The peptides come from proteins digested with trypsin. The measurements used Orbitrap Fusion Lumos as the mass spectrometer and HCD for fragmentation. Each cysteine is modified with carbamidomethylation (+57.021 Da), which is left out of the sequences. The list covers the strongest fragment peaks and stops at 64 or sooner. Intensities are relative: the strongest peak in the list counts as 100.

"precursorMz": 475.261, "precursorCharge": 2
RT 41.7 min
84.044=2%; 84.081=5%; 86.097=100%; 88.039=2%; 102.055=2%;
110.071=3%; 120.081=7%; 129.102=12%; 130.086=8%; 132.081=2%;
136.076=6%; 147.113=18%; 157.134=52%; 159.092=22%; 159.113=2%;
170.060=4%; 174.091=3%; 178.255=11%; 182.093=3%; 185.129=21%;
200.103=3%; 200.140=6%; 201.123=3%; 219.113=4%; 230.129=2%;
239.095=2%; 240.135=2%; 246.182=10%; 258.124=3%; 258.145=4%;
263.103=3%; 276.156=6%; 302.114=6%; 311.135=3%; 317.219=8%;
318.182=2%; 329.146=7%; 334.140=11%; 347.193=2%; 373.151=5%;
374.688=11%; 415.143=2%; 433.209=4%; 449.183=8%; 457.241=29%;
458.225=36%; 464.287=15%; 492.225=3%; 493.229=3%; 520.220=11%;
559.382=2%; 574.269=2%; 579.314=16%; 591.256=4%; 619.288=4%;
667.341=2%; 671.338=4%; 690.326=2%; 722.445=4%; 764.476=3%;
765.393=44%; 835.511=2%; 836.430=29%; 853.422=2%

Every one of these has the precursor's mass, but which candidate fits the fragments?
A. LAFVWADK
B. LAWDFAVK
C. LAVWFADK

B, namely LAWDFAVK.

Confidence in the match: secure
Assigned peaks: [(147.113, "y1+"), (246.182, "y2+"), (317.219, "y3+"), (464.287, "y4+"), (579.314, "y5+"), (765.393, "y6+"), (836.430, "y7+"), (185.129, "b2+"), (129.102, "y1-H2O+"), (130.086, "y1-NH3+"), (374.688, "y6-NH3++"), (157.134, "a2+"), (219.113, "int. FA"), (230.129, "int. AW-CO"), (258.124, "int. AW"), (263.103, "int. DF"), (302.114, "int. WD"), (318.182, "int. FAV"), (334.140, "int. DFA"), (373.151, "int. AWD"), (433.209, "int. DFAV"), (449.183, "int. WDF"), (520.220, "int. AWDF"), (84.081, "immonium K-NH3"), (86.097, "immonium L/I"), (88.039, "immonium D"), (120.081, "immonium F"), (159.092, "immonium W")]